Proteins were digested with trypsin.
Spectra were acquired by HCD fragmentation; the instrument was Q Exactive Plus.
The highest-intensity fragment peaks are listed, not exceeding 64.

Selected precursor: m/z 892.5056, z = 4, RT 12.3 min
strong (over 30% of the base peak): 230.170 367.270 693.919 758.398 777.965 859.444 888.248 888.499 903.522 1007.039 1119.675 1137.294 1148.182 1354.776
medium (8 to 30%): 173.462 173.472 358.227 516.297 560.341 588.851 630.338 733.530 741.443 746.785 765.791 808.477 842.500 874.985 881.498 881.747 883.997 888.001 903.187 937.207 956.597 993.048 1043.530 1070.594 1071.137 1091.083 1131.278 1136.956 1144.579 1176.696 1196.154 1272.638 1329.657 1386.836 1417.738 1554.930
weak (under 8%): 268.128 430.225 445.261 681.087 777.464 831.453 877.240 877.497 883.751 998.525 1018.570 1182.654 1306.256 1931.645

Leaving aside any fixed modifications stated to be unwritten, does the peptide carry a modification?
Yes. What should be reported: a TMT 6/10/11-plex tag on the N-terminus, a TMT 6/10/11-plex tag on K15, a TMT 6/10/11-plex tag on K25 and a TMT 6/10/11-plex tag on K26.

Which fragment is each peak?
y2 at 733.530; y2 2+ at 367.270; y6 at 1119.675; y6 2+ at 560.341; y7 at 1176.696; y7 2+ at 588.851; y9 at 1386.836; y9 2+ at 693.919; y11 at 1554.930; y11 2+ at 777.965; y12 2+ at 956.597; y14 2+ at 1071.137; y15 3+ at 746.785; y16 2+ at 1148.182; y16 3+ at 765.791; y17 3+ at 808.477; y19 2+ at 1306.256; y20 2+ at 1354.776; y20 3+ at 903.522; y21 3+ at 937.207; y25 3+ at 1070.594; b1 at 358.227; b2 at 445.261; b3 at 516.297; b4 at 630.338; b5 at 758.398; b6 at 859.444; b8 at 1043.530; b9 at 1144.579; b10 at 1272.638; b11 at 1329.657; b15 2+ at 1007.039; b17 2+ at 1091.083; b19 2+ at 1196.154; b24 2+ at 1417.738; b15-NH3 2+ at 998.525; a6 at 831.453; precursor-H2O 4+ at 888.001; precursor-NH3 4+ at 888.248; tag ion at 230.170; precursor-NH3 4+ M+1 at 888.499

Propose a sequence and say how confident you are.
(tmt)-QSANQTPSTQGPTQK(tmt)PAPIGPSSDK(tmt)K(tmt)
Certainty: confident
Competing matches: none close

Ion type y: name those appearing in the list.
y2, y6, y7, y9, y11, y12, y14, y15, y16, y17, y19, y20, y21 and y25.

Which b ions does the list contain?
b1, b2, b3, b4, b5, b6, b8, b9, b10, b11, b15, b17, b19 and b24.

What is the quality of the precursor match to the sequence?
Taking 892.5042 as the calculated m/z, the error equals +1.6 ppm.